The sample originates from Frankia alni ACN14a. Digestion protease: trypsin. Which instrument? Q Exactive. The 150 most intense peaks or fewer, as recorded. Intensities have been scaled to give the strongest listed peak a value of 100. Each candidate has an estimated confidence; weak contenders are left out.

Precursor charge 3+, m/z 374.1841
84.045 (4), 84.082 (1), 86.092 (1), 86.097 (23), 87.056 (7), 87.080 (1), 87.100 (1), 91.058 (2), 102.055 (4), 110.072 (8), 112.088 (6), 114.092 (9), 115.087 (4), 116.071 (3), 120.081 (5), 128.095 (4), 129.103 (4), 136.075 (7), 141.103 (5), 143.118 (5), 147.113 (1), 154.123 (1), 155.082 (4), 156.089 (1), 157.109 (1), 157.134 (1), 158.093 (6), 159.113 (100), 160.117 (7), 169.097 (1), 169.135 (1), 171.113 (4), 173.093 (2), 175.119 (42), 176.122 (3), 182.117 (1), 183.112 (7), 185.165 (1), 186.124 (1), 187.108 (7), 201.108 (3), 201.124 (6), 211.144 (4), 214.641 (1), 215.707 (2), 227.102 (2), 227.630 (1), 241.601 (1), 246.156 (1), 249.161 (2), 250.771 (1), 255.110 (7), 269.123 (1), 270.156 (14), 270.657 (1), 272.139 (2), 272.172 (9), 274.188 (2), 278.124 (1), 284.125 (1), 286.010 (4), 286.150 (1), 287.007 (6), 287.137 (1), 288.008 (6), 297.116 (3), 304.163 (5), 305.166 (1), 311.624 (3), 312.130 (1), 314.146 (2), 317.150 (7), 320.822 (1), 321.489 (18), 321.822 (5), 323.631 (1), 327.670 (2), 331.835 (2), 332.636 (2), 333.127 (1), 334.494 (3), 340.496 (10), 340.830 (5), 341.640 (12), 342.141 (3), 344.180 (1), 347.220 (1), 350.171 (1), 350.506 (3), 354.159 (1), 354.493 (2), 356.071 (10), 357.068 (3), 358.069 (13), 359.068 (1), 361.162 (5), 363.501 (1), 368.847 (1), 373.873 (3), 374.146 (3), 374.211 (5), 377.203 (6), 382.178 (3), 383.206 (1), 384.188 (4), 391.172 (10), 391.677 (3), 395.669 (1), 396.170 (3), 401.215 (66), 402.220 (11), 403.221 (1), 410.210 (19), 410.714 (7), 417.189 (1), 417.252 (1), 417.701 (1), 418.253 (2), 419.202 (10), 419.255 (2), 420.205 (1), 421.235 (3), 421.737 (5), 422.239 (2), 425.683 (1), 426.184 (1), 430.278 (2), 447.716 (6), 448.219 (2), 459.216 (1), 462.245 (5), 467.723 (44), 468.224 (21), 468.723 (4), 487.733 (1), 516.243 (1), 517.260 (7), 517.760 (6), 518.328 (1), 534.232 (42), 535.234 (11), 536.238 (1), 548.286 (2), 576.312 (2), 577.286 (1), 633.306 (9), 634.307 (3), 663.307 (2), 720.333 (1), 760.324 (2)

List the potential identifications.
SVDRFDPER
Est. probability: 99%

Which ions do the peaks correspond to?
ion	m/z
imm E-H2O	84.045
imm E	102.055
imm R-NH3	112.088
imm F	120.081
y1-H2O	157.109
y1-NH3	158.093
a2	159.113
a2 isotope	160.117
b2-H2O	169.097
y1	175.119
y1 isotope	176.122
b2	187.108
internal PE	227.102
b3-H2O	284.125
y2-H2O	286.150
y2-NH3	287.137
y2	304.163
y2 isotope	305.166
y3-H2O	383.206
y3-NH3	384.188
y3	401.215
y3 isotope	402.220
y3 2nd isotope	403.221
y6 2+	410.210
y6 2+ isotope	410.714
internal DRF	419.202
internal DRF isotope	420.205
y7 2+	467.723
y7 2+ isotope	468.224
y7 2+ 2nd isotope	468.723
y4	516.243
y8 2+	517.260
y8 2+ isotope	517.760
internal DRFD	534.232
internal DRFD isotope	535.234
internal DRFD 2nd isotope	536.238
y5	663.307
b6	720.333